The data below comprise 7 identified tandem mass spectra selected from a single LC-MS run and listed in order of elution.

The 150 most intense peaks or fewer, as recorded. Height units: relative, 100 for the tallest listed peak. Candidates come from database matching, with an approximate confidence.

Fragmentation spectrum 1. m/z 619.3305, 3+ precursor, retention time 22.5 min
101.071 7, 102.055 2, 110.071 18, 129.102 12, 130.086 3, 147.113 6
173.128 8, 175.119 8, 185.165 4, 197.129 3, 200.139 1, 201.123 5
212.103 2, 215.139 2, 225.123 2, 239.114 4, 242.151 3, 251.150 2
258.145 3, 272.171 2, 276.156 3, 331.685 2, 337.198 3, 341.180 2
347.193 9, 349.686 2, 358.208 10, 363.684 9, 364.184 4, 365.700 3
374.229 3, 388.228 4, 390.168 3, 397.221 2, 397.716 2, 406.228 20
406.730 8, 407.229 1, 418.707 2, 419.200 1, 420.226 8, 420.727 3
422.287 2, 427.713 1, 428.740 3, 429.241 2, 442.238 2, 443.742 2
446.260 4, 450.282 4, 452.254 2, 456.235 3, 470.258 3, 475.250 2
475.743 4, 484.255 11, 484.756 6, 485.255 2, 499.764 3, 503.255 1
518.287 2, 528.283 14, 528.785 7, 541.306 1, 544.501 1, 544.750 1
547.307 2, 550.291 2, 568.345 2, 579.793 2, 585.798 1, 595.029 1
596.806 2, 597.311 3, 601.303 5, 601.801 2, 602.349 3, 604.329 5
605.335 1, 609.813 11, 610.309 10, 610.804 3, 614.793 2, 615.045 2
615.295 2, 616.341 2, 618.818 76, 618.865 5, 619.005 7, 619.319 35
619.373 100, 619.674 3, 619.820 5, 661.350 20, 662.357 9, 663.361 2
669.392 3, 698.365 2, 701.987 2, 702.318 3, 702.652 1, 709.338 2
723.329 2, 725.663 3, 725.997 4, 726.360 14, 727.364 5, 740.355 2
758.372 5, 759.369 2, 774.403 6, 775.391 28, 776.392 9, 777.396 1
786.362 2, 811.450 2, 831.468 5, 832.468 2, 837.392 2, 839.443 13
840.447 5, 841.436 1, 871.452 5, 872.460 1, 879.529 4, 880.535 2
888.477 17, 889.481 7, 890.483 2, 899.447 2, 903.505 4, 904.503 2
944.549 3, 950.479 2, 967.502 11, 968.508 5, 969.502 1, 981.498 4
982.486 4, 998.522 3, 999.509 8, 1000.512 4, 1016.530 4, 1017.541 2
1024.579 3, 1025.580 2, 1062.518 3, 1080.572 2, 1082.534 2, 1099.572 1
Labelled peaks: {"101.071": "imm(Q)", "102.055": "imm(E)", "110.071": "imm(H)", "129.102": "y1-H2O", "130.086": "y1-NH3", "147.113": "y1", "173.128": "int. TV-CO", "200.139": "b2", "201.123": "int. TV", "242.151": "int. IQ", "251.150": "int. HI", "258.145": "y2-H2O", "276.156": "y2", "337.198": "b3", "347.193": "y3", "363.684": "b6++", "364.184": "b6++ M+1", "390.168": "int. IM[Oxidation]E", "420.226": "b7++", "420.727": "b7++ M+1", "422.287": "a4", "446.260": "y4", "450.282": "b4", "475.250": "b8-H2O++", "475.743": "b8-NH3++", "484.255": "b8++", "484.756": "b8++ M+1", "485.255": "b8++ M+2", "499.764": "y10-H2O++", "503.255": "int. IM[Oxidation]EI", "547.307": "y5", "597.311": "b5", "604.329": "y6", "605.335": "y6 M+1", "661.350": "y7", "662.357": "b6-CH4SO", "663.361": "b6-CH4SO M+1", "698.365": "a6", "709.338": "b6-NH3", "726.360": "b6", "727.364": "b6 M+1", "758.372": "y8-NH3", "759.369": "y8-NH3 M+1", "775.391": "y8", "776.392": "y8 M+1", "777.396": "y8 M+2", "811.450": "a7", "839.443": "b7", "840.447": "b7 M+1", "871.452": "y9-NH3", "872.460": "y9-NH3 M+1", "888.477": "y9", "889.481": "y9 M+1", "890.483": "y9 M+2", "903.505": "b8-CH4SO", "904.503": "b8-CH4SO M+1", "950.479": "b8-NH3", "967.502": "b8", "968.508": "b8 M+1", "998.522": "y10-H2O", "999.509": "y10-NH3", "1000.512": "y10-NH3 M+1", "1016.530": "y10", "1017.541": "y10 M+1"}
Leading candidate: KAHIM[Oxidation]EIQLNGGTVAEK as its M+1 isotope [almost certain, 99%]

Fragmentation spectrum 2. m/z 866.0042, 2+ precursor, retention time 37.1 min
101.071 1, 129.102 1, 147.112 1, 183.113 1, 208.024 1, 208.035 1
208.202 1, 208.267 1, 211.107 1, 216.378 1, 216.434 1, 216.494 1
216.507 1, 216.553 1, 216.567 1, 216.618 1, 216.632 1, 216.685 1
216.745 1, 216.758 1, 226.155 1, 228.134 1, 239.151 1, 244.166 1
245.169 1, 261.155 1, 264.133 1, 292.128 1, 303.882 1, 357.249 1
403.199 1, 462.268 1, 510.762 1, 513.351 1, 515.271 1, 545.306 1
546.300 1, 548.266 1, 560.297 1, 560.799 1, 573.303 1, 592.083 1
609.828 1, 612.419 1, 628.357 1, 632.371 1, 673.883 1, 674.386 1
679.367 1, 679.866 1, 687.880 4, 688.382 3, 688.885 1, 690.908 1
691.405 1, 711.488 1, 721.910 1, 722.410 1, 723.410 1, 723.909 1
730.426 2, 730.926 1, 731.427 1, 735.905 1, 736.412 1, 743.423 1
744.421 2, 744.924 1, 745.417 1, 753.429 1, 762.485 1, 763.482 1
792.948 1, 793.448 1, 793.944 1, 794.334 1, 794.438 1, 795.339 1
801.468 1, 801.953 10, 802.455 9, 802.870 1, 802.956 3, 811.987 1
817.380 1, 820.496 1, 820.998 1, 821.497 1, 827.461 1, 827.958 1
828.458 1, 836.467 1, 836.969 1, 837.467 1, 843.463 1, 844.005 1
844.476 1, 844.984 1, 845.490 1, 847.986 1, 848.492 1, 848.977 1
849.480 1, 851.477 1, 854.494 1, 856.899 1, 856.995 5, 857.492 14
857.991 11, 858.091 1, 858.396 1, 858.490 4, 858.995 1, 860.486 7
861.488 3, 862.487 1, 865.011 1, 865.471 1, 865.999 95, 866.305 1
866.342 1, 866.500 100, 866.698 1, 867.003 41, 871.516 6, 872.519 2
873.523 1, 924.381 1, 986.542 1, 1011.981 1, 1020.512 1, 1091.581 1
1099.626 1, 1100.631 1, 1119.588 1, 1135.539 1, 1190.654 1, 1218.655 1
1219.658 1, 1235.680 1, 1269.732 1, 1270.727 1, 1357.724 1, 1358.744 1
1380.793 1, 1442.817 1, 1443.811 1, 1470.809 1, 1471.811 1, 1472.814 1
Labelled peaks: {"101.071": "a1", "129.102": "y1-H2O", "147.112": "y1", "226.155": "y2-H2O", "244.166": "y2", "245.169": "y2 M+1", "264.133": "a2", "292.128": "b2", "357.249": "y3", "462.268": "b3", "510.762": "b8++", "513.351": "y4", "560.297": "b9++", "560.799": "b9++ M+1", "609.828": "b10++", "612.419": "y5", "632.371": "b5", "679.367": "b11-NH3++", "679.866": "b11-NH3++ M+1", "687.880": "b11++", "688.382": "b11++ M+1", "688.885": "b11++ M+2", "711.488": "y6", "735.905": "b12-NH3++", "736.412": "b12-NH3++ M+1", "744.421": "b12++", "744.924": "b12++ M+1", "792.948": "b13++", "793.448": "b13++ M+1", "793.944": "b13++ M+2", "794.438": "b13++ M+3", "843.463": "b7-NH3", "854.494": "y7-NH3", "856.995": "precursor-H2O++", "857.492": "precursor-NH3++", "857.991": "precursor-NH3++ M+1", "858.490": "precursor-NH3++ M+2", "858.995": "precursor-NH3++ M+3", "860.486": "b7", "861.488": "b7 M+1", "862.487": "b7 M+2", "865.999": "precursor++", "866.500": "precursor++ M+1", "867.003": "precursor++ M+2", "871.516": "y7", "872.519": "y7 M+1", "873.523": "y7 M+2", "986.542": "y8", "1020.512": "b8", "1099.626": "y9", "1100.631": "y9 M+1", "1119.588": "b9", "1190.654": "a10", "1218.655": "b10", "1219.658": "b10 M+1", "1269.732": "y11", "1270.727": "y11 M+1", "1357.724": "b11-NH3", "1470.809": "b12-NH3", "1471.811": "b12-NH3 M+1", "1472.814": "b12-NH3 M+2"}
Leading candidate: QYK[Trimethyl]GIIDC[Carbamidomethyl]VVRIPK [highly likely, 85%]; alternatively anything else [less likely, 15%]

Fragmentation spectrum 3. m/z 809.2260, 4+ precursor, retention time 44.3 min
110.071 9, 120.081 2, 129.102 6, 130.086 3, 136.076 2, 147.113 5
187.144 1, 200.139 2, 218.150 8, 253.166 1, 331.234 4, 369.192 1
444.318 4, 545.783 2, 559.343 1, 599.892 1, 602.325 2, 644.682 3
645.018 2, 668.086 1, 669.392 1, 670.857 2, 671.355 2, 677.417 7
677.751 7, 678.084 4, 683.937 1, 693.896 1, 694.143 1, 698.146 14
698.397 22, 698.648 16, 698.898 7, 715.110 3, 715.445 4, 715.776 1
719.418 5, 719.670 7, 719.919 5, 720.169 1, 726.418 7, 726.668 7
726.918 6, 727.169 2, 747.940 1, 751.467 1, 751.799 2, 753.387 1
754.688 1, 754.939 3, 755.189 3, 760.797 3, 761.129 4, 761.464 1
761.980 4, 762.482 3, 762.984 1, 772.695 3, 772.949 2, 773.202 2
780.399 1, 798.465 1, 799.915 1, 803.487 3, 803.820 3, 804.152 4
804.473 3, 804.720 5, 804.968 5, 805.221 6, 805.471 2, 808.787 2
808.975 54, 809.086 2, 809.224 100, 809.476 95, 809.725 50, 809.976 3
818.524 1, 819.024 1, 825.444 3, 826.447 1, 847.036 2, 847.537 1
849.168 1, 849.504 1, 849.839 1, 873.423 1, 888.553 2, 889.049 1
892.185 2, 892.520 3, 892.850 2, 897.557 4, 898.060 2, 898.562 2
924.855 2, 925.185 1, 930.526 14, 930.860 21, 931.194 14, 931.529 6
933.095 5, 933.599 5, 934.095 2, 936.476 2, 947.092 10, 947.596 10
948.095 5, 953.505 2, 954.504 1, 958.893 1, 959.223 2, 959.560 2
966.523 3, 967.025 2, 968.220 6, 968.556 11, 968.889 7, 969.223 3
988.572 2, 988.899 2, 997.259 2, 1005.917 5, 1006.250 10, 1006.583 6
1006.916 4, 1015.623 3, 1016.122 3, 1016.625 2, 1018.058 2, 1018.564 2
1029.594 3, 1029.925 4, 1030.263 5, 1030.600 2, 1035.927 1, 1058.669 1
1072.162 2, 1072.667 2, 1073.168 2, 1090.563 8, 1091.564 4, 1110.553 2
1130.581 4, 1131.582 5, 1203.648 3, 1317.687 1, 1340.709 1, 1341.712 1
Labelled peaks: {"110.071": "imm(H)", "129.102": "y1-H2O", "130.086": "y1-NH3", "147.113": "y1", "200.139": "y2-H2O", "218.150": "y2", "253.166": "b2-NH3", "331.234": "y3", "444.318": "y4", "545.783": "y9++", "559.343": "y5", "599.892": "b11++", "602.325": "y10++", "670.857": "y11++", "671.355": "y11++ M+1", "677.417": "b20+++", "677.751": "b20+++ M+1", "678.084": "b20+++ M+2", "683.937": "b13++", "715.110": "b21+++", "715.445": "b21+++ M+1", "715.776": "b21+++ M+2", "760.797": "b22+++", "761.129": "b22+++ M+1", "761.464": "b22+++ M+2", "761.980": "b15++", "762.482": "b15++ M+1", "762.984": "b15++ M+2", "803.487": "b23+++", "803.820": "b23+++ M+1", "804.152": "b23+++ M+2", "804.473": "precursor-H2O++++", "804.720": "precursor-NH3++++", "804.968": "precursor-NH3++++ M+1", "805.221": "precursor-NH3++++ M+2", "805.471": "precursor-NH3++++ M+3", "808.975": "precursor++++", "809.224": "precursor++++ M+1", "809.476": "precursor++++ M+2", "809.725": "precursor++++ M+3", "818.524": "b16++", "819.024": "b16++ M+1", "825.444": "y7", "826.447": "y7 M+1", "847.036": "b17++", "847.537": "b17++ M+1", "849.168": "b24+++", "849.504": "b24+++ M+1", "849.839": "b24+++ M+2", "888.553": "b18-H2O++", "889.049": "b18-H2O++ M+1", "892.185": "b25+++", "892.520": "b25+++ M+1", "892.850": "b25+++ M+2", "897.557": "b18++", "898.060": "b18++ M+1", "898.562": "b18++ M+2", "930.526": "b26+++", "930.860": "b26+++ M+1", "931.194": "b26+++ M+2", "931.529": "b26+++ M+3", "936.476": "y8-NH3", "947.092": "b19++", "947.596": "b19++ M+1", "948.095": "b19++ M+2", "953.505": "y8", "954.504": "y8 M+1", "968.220": "b27+++", "968.556": "b27+++ M+1", "968.889": "b27+++ M+2", "969.223": "b27+++ M+3", "988.572": "y28+++", "988.899": "y28+++ M+1", "1005.917": "b28+++", "1006.250": "b28+++ M+1", "1006.583": "b28+++ M+2", "1006.916": "b28+++ M+3", "1015.623": "b20++", "1016.122": "b20++ M+1", "1016.625": "b20++ M+2", "1018.058": "y19++", "1018.564": "y19++ M+1", "1029.594": "b29+++", "1029.925": "b29+++ M+1", "1030.263": "b29+++ M+2", "1030.600": "b29+++ M+3", "1072.162": "b21++", "1072.667": "b21++ M+1", "1073.168": "b21++ M+2", "1090.563": "y9", "1091.564": "y9 M+1", "1203.648": "y10", "1340.709": "y11", "1341.712": "y11 M+1"}
Leading candidate: LRLVGRPPLPVPAVGIGTVHLHQHEDILAK as its M+1 isotope [almost certain, 99%]

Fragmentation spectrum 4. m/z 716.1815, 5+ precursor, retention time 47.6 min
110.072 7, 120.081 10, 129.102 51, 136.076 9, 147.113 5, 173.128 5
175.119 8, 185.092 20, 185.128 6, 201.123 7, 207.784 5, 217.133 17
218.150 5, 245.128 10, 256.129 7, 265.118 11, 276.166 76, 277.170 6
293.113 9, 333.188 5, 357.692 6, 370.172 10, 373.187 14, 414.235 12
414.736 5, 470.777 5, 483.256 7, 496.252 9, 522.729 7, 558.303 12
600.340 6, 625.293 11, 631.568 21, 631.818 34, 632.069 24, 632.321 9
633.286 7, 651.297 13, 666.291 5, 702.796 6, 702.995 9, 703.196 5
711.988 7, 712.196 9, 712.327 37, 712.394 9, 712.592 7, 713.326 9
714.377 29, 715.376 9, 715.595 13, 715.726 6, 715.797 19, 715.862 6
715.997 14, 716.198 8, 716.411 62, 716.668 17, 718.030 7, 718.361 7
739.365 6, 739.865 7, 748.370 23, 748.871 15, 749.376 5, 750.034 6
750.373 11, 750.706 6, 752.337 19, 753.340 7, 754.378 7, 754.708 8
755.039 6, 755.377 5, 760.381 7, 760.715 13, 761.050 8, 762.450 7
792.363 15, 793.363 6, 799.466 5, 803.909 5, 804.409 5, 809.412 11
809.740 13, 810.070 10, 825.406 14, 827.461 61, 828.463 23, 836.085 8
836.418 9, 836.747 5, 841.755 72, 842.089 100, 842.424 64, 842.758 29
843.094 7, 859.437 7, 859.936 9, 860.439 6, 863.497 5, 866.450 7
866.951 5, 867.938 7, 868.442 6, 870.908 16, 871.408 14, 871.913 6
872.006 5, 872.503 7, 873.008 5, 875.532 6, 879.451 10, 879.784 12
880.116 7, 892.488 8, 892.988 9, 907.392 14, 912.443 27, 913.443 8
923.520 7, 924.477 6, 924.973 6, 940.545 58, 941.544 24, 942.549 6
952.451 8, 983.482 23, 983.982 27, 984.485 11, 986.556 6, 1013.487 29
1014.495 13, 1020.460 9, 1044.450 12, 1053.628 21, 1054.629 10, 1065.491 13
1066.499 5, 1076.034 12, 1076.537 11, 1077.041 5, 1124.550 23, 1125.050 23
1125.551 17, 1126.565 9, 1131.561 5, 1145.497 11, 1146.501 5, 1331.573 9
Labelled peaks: {"110.072": "imm(H)", "120.081": "imm(F)", "173.128": "int. TV-CO", "175.119": "y1", "185.128": "int. AI", "201.123": "int. TV", "217.133": "int. PF-CO", "245.128": "int. PF", "276.166": "y2", "277.170": "y2 M+1", "357.692": "b7++", "373.187": "int. PFQ", "414.235": "b8++", "414.736": "b8++ M+1", "470.777": "b9++", "483.256": "b5-H2O", "522.729": "y9++", "558.303": "int. PFQGK", "600.340": "b6", "666.291": "y11++", "714.377": "b7", "715.376": "b7 M+1", "760.381": "y20+++", "760.715": "y20+++ M+1", "761.050": "y20+++ M+2", "792.363": "y7", "793.363": "y7 M+1", "799.466": "a8", "809.412": "y21+++", "809.740": "y21+++ M+1", "810.070": "y21+++ M+2", "827.461": "b8", "828.463": "b8 M+1", "841.755": "y22+++", "842.089": "y22+++ M+1", "842.424": "y22+++ M+2", "842.758": "y22+++ M+3", "870.908": "y15++", "871.408": "y15++ M+1", "871.913": "y15++ M+2", "879.451": "y23+++", "879.784": "y23+++ M+1", "880.116": "y23+++ M+2", "907.392": "y8", "923.520": "b9-NH3", "940.545": "b9", "941.544": "b9 M+1", "942.549": "b9 M+2", "983.482": "y17++", "983.982": "y17++ M+1", "984.485": "y17++ M+2", "1044.450": "y9", "1053.628": "b10", "1054.629": "b10 M+1", "1076.034": "y19++", "1076.537": "y19++ M+1", "1077.041": "y19++ M+2", "1131.561": "y20-NH3++", "1145.497": "y10", "1146.501": "y10 M+1", "1331.573": "y11"}
Leading candidate: KVGDTVNLLIPFQGKPKPQAIWTHDGC[Carbamidomethyl]ALDTR as its M+1 isotope [highly likely, 95%]

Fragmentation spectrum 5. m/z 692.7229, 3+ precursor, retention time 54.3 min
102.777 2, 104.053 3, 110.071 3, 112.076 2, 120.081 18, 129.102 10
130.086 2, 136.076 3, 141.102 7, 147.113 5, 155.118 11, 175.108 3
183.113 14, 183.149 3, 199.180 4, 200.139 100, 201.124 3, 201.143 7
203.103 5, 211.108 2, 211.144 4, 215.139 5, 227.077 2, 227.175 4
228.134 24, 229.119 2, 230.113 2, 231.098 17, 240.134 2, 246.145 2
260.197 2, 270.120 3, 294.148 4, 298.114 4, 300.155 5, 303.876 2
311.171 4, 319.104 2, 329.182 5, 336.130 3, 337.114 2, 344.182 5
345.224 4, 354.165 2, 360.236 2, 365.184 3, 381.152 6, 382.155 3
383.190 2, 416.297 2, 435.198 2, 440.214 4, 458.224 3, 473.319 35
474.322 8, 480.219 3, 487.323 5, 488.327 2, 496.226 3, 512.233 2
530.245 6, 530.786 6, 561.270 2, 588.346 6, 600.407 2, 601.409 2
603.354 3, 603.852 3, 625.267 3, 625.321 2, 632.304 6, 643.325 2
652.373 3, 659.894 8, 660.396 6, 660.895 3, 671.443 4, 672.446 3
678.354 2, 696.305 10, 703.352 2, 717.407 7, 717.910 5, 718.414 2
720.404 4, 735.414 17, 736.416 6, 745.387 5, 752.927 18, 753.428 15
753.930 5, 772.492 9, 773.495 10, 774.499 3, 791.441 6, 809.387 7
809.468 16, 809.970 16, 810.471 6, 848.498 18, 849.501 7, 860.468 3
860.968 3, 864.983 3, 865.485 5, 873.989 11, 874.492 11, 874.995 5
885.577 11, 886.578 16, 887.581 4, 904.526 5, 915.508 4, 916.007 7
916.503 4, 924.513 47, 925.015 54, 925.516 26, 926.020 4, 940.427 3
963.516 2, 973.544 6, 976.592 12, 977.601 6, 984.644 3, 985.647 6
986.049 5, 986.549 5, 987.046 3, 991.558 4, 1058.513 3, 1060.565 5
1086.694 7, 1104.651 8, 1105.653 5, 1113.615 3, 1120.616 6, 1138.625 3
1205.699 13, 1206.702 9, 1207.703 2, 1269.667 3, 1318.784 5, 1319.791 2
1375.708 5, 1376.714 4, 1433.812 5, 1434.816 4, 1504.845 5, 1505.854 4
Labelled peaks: {"120.081": "imm(F)", "129.102": "y1-H2O", "130.086": "y1-NH3", "147.113": "y1", "200.139": "a2", "201.124": "int. DL-CO", "201.143": "a2 M+1", "203.103": "int. TE-CO", "211.108": "b2-NH3", "215.139": "int. IT", "228.134": "b2", "229.119": "int. DL", "230.113": "int. TQ", "231.098": "int. TE", "300.155": "int. IAD", "311.171": "b3-H2O", "329.182": "b3", "344.182": "int. ITE", "360.236": "y3", "440.214": "b4-H2O", "458.224": "b4", "473.319": "y4", "474.322": "y4 M+1", "588.346": "y5", "603.354": "y10++", "603.852": "y10++ M+1", "625.321": "b6-NH3", "659.894": "y11++", "660.396": "y11++ M+1", "660.895": "y11++ M+2", "717.407": "y12++", "717.910": "y12++ M+1", "718.414": "y12++ M+2", "735.414": "y6", "736.416": "y6 M+1", "752.927": "y13++", "753.428": "y13++ M+1", "753.930": "y13++ M+2", "809.468": "y14++", "809.970": "y14++ M+1", "810.471": "y14++ M+2", "848.498": "y7", "849.501": "y7 M+1", "864.983": "y15-H2O++", "865.485": "y15-NH3++", "873.989": "y15++", "874.492": "y15++ M+1", "874.995": "y15++ M+2", "915.508": "y16-H2O++", "916.007": "y16-NH3++", "916.503": "y16-NH3++ M+1", "924.513": "y16++", "925.015": "y16++ M+1", "925.516": "y16++ M+2", "926.020": "y16++ M+3", "976.592": "y8", "977.601": "y8 M+1", "1104.651": "y9", "1105.653": "y9 M+1", "1205.699": "y10", "1206.702": "y10 M+1", "1207.703": "y10 M+2", "1318.784": "y11", "1319.791": "y11 M+1", "1433.812": "y12", "1434.816": "y12 M+1", "1504.845": "y13", "1505.854": "y13 M+1"}
Leading candidate: NITEIADLTQKIFDLRGK as its M+1 isotope [almost certain, 99%]

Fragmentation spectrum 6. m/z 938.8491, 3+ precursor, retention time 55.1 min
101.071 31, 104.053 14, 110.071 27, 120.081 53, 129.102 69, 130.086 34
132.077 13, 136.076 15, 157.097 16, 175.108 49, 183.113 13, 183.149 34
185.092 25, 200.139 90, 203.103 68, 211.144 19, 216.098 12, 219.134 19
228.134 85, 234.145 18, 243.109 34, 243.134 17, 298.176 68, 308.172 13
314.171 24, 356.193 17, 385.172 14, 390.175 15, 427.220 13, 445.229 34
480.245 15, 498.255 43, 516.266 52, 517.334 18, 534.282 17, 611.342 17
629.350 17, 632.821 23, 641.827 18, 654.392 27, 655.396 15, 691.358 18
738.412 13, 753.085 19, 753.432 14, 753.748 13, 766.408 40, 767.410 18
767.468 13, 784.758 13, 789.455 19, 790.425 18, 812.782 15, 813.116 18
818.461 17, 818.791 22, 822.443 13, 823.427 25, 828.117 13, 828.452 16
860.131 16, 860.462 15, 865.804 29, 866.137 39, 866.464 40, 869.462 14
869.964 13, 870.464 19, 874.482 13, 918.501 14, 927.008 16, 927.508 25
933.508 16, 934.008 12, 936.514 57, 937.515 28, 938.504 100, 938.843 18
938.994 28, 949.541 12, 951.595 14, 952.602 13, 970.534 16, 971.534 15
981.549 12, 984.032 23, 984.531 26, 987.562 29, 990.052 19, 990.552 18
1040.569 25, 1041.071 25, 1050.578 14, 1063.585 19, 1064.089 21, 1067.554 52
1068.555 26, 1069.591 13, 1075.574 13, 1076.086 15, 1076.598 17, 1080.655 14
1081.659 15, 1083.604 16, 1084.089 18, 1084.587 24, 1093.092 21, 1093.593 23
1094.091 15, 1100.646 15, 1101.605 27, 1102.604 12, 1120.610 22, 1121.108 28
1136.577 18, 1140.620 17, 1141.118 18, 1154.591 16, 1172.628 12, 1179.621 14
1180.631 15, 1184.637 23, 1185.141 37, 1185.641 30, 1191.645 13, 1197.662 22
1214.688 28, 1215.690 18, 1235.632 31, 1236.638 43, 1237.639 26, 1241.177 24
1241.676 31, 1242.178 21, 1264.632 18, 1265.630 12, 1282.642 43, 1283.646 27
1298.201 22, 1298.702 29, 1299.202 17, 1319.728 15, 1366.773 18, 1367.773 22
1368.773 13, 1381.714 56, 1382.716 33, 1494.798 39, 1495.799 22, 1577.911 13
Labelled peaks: {"101.071": "imm(Q)", "104.053": "imm(M)", "110.071": "imm(H)", "120.081": "imm(F)", "175.108": "a2", "185.092": "b2-H2O", "200.139": "int. QV-CO", "203.103": "b2", "216.098": "int. SQ", "219.134": "y2", "228.134": "int. QV", "243.109": "int. NQ", "243.134": "int. IE", "298.176": "b3-H2O", "308.172": "int. IHG", "314.171": "int. IEA", "356.193": "int. NQI", "390.175": "int. FNQ", "427.220": "b4-H2O", "445.229": "b4", "498.255": "b5-H2O", "516.266": "b5", "534.282": "b10++", "611.342": "b6-H2O", "629.350": "b6", "632.821": "b12-H2O++", "641.827": "b12++", "691.358": "b13++", "738.412": "a7", "766.408": "b7", "767.410": "b7 M+1", "823.427": "b8", "869.462": "b16++", "869.964": "b16++ M+1", "870.464": "b16++ M+2", "918.501": "b9-H2O", "933.508": "b17++", "934.008": "b17++ M+1", "936.514": "b9", "937.515": "b9 M+1", "990.052": "b18++", "990.552": "b18++ M+1", "1063.585": "b19++", "1064.089": "b19++ M+1", "1067.554": "b10", "1068.555": "b10 M+1", "1084.089": "y19-H2O++", "1084.587": "y19-H2O++ M+1", "1093.092": "y19++", "1093.593": "y19++ M+1", "1094.091": "y19++ M+2", "1120.610": "b20++", "1121.108": "b20++ M+1", "1136.577": "b11-H2O", "1140.620": "y20-H2O++", "1141.118": "y20-H2O++ M+1", "1154.591": "b11", "1184.637": "b21++", "1185.141": "b21++ M+1", "1185.641": "b21++ M+2", "1191.645": "y10", "1241.177": "b22++", "1241.676": "b22++ M+1", "1242.178": "b22++ M+2", "1264.632": "b12-H2O", "1265.630": "b12-H2O M+1", "1282.642": "b12", "1283.646": "b12 M+1", "1298.201": "b23++", "1298.702": "b23++ M+1", "1299.202": "b23++ M+2", "1319.728": "y11", "1381.714": "b13", "1382.716": "b13 M+1", "1494.798": "b14", "1495.799": "b14 M+1"}
Leading candidate: TTIEAIHGLMSQVIKDKLFNQINIS as its M+1 isotope [almost certain, 99%]

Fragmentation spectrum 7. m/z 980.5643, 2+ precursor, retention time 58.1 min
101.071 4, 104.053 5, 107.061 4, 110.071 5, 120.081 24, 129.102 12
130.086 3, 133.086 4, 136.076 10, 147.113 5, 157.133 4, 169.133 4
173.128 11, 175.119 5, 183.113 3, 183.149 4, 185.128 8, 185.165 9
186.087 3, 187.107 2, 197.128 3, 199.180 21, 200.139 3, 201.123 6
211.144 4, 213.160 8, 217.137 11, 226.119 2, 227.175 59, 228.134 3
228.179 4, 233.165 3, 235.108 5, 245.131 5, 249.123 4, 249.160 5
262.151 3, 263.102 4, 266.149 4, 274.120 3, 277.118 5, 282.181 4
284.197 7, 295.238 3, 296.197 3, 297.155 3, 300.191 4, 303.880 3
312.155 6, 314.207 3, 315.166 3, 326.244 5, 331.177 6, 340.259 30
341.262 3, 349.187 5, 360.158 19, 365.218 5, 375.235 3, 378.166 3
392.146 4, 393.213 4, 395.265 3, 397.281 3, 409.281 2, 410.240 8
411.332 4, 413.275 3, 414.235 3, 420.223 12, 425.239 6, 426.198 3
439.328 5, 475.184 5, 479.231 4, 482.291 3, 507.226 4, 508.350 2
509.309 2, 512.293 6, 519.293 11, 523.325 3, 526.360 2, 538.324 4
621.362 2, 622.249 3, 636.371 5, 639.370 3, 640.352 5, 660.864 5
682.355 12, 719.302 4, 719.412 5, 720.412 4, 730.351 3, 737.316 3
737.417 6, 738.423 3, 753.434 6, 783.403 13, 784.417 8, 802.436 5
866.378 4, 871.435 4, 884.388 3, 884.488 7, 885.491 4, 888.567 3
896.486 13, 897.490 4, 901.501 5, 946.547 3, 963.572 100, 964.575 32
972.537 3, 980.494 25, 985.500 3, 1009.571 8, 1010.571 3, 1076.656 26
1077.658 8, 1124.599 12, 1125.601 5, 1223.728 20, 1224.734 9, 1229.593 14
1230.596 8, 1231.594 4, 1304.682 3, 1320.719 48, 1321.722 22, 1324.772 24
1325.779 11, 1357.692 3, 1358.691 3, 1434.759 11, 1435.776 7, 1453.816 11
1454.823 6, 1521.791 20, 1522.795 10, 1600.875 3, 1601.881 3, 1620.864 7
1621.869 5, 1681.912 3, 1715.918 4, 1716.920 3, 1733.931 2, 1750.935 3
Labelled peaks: {"129.102": "y1-H2O", "130.086": "y1-NH3", "136.076": "imm(Y)", "147.113": "y1", "199.180": "a2", "227.175": "b2", "228.179": "b2 M+1", "282.181": "int. IVS-H2O", "300.191": "int. IVS", "312.155": "int. PVD", "326.244": "int. LIV", "331.177": "y2-H2O", "340.259": "b3", "341.262": "b3 M+1", "349.187": "y2", "411.332": "a4", "413.275": "int. LIVS", "414.235": "int. IVSN", "420.223": "y3", "425.239": "int. PVDI", "426.198": "int. NPVD", "439.328": "b4", "508.350": "b5-H2O", "519.293": "y4", "526.360": "b5", "538.324": "int. PVDIL", "639.370": "int. PVDILT", "660.864": "y11++", "682.355": "y5", "783.403": "y6", "896.486": "y7", "897.490": "y7 M+1", "1009.571": "y8", "1010.571": "y8 M+1", "1124.599": "y9", "1125.601": "y9 M+1", "1320.719": "y11", "1321.722": "y11 M+1", "1434.759": "y12", "1521.791": "y13", "1522.795": "y13 M+1", "1620.864": "y14", "1621.869": "y14 M+1", "1733.931": "y15"}
Leading candidate: LLIVSNPVDILTYVAW[Oxidation]K [highly likely, 90%]

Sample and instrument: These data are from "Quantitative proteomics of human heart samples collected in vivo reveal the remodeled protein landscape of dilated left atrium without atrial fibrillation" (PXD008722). Taxonomy: Homo sapiens. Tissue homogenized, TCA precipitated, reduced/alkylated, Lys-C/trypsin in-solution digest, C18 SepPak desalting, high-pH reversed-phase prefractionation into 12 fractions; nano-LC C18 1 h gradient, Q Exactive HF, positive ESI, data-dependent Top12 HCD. The sample: material: right atrium biopsy; clinical group: mitral valve regurgitation; fraction: 6. Digestion enzyme: trypsin. The fragments were produced by HCD.